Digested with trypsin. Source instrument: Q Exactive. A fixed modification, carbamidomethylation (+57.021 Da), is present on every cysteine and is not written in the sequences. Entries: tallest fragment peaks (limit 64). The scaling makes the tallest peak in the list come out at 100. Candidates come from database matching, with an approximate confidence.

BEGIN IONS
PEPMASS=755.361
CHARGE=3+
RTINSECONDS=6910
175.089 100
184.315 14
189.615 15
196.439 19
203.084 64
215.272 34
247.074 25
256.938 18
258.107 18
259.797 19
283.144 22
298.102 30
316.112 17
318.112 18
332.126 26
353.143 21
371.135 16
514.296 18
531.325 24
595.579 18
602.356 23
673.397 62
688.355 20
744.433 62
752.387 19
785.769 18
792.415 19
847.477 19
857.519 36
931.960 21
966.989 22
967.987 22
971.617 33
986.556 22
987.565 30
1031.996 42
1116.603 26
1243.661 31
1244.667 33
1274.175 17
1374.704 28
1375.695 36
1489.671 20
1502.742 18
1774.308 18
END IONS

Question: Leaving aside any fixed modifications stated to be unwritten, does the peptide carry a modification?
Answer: None.

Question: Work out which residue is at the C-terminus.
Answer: K, lysine.

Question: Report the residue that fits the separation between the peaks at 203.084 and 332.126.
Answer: The separation is 129.042, consistent with glutamate (E) at residue mass 129.043.

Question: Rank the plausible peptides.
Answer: AMEADMLQMQEELAAAERVK
P(correct): 99%

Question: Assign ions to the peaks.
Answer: 531.325 y4, 602.356 y5, 673.397 y6, 744.433 y7, 857.519 y8, 986.556 y9, 1243.661 y11, 1374.704 y12, 1502.742 y13, 966.989 y17 2+, 203.084 b2, 332.126 b3, 514.296 y4-NH3, 175.089 a2, 247.074 internal DM, 258.107 internal QE, 298.102 internal EAD-H2O, 316.112 internal EAD, 318.112 internal ADM, 1244.667 y11 isotope

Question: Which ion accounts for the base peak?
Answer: m/z: 175.089 | Ion: a2 | Description: the first 2 residues (AM), charge 1+, minus CO

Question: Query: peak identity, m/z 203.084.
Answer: m/z 203.084, ion b2, the first 2 residues (AM), charge 1+.

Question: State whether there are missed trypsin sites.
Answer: Cleavage was missed after R18, for a total of 1.

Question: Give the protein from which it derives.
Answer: Myosin-9 (MYH9, A0A671YF00), residues 1689 to 1708.